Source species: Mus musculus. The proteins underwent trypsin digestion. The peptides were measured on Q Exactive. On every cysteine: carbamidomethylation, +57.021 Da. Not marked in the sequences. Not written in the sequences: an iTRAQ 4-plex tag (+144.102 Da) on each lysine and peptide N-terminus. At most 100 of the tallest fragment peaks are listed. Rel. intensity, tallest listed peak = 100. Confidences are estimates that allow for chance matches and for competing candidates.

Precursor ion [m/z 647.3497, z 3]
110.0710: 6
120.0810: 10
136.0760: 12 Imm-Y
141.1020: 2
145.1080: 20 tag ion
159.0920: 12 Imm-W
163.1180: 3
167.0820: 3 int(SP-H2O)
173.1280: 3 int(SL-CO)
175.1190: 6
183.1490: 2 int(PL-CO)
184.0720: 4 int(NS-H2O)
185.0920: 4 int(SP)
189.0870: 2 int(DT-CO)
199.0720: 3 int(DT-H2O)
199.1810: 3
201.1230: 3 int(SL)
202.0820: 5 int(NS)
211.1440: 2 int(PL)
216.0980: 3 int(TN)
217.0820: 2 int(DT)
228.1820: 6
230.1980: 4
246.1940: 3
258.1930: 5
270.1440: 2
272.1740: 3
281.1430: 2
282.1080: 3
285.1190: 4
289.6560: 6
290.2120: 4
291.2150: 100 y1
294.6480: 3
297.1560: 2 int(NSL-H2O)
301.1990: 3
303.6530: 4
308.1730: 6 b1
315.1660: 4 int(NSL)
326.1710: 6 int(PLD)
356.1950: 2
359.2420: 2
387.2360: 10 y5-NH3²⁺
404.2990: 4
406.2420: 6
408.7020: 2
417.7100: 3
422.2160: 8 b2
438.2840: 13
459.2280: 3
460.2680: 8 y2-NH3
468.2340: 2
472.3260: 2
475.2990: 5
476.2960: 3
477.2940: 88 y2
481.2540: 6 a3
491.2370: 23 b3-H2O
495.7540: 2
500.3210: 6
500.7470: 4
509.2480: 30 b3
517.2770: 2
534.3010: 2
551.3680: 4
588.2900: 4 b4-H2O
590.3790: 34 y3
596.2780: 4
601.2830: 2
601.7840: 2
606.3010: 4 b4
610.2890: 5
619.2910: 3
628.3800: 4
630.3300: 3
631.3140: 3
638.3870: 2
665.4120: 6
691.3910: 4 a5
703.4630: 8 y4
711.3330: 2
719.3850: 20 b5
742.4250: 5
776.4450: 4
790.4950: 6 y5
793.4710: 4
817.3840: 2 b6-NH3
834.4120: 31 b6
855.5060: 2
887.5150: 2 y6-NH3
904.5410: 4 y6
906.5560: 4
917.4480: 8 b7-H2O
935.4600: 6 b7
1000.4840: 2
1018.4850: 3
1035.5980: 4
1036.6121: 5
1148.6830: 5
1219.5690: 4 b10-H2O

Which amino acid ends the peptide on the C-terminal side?
K, lysine.

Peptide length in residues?
It has 14 residues.

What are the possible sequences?
YNSPLDTTNSLIWK
ID confidence: 99%
Lower-ranked matches: none